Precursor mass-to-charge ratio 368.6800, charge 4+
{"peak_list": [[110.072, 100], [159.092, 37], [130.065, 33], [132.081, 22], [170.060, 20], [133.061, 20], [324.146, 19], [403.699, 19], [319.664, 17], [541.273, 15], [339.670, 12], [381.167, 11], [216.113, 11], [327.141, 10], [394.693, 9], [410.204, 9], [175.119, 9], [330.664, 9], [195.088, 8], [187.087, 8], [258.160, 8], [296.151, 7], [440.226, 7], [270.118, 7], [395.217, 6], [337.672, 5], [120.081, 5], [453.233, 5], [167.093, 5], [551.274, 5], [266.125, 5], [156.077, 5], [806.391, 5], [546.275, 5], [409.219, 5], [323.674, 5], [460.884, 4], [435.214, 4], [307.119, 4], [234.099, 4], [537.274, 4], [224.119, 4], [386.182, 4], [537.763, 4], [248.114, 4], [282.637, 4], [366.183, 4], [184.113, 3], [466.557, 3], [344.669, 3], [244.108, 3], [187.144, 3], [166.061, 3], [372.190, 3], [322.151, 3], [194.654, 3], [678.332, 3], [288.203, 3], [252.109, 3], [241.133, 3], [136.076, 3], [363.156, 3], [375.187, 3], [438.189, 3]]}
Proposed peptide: GWHWVGAHTLGHN
P(correct): 99%
Chemical formula: C68H90N22O16
Calculated monoisotopic mass: 1470.6905 Da
Precursor mass error: +0.3 ppm
Share of listed intensity explained: 62%
Bonds covered: 11 of 12
Protein match: N-acetylmuramoyl-L-alanine amidase (PGLYRP2, Q96PD5)
Residues: 462-474
Measured neutral mass: 1470.691 Da
Residues whose order the peaks leave open: G1-W2
Peak labels: 110.072: imm. H; 133.061: y1; 159.092: imm. W; 167.093: int. GH-CO; 195.088: int. GH; 216.113: a2; 244.108: b2; 252.109: y2-H2O; 266.125: int. GAH; 270.118: y2; 296.151: int. WH-CO; 324.146: int. WH; 327.141: y3; 330.664: y6-H2O++; 339.670: y6++; 363.156: b3-H2O; 366.183: y7-H2O++; 375.187: y7++; 381.167: b3; 394.693: y8-H2O++; 403.699: y8++; 409.219: int. HTLG; 410.204: y11+++; 440.226: y4; 453.233: y9++; 537.763: y10-NH3++; 541.273: y5; 546.275: y10++; 678.332: y6; 806.391: y8

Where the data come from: Taxonomy: Homo sapiens. Experimental condition: material: blood plasma. Fragment ions were generated by HCD.